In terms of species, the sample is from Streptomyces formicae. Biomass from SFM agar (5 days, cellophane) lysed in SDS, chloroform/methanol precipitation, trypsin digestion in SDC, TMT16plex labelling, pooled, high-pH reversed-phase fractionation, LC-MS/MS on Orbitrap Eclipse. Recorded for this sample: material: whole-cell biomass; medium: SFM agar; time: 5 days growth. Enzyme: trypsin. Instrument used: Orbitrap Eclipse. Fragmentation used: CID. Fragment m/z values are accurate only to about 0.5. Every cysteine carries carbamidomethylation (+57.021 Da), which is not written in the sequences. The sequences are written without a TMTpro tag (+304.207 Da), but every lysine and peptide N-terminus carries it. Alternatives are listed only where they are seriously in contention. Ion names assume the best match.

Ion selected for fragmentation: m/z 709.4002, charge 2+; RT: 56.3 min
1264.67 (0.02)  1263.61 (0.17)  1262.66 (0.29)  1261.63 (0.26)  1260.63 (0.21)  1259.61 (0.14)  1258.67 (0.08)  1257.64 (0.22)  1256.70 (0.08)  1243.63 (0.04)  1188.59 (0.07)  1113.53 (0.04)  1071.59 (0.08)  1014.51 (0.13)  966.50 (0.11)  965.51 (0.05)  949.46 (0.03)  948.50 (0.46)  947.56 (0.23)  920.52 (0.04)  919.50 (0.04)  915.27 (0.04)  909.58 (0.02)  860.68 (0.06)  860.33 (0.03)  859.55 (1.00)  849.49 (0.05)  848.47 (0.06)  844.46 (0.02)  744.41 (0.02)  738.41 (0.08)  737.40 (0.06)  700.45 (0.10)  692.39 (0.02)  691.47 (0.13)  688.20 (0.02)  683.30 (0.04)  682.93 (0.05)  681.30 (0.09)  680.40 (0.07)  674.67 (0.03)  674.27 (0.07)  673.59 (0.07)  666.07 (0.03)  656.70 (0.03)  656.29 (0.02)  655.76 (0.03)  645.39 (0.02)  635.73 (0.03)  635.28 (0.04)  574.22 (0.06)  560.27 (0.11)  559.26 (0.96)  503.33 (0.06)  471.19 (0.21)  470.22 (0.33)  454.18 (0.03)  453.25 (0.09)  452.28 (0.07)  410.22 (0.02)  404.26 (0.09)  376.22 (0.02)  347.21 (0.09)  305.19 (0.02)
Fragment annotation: 347.21 -> y3 +TAR | 559.26 -> y5 +PD | 674.27 -> y6 +D | 844.46 -> y8 +VA | 1014.51 -> y10 +VA | 404.26 -> b1 +V | 503.33 -> b2 +V | 673.59 -> b4 +AV | 744.41 -> b5 +A | 859.55 -> b6 +D | 1071.59 -> b8 +PD | 1243.63 -> b10 +TA | 656.29 -> y6-H2O | 376.22 -> a1 | 645.39 -> a4 | 700.45 -> p-H2O 2+ | 560.27 -> y5 isotope
Plausible peptides:
* VVAVADPDTAR	very strong, 99%
Mods: only the fixed ones; Elemental formula: C55[13C]7H105N15[15N]2O20; Calculated monoisotopic mass: 1416.7897 Da; From protein: Inositol 2-dehydrogenase (iolG, A0A291QML2); Position in protein: 32-42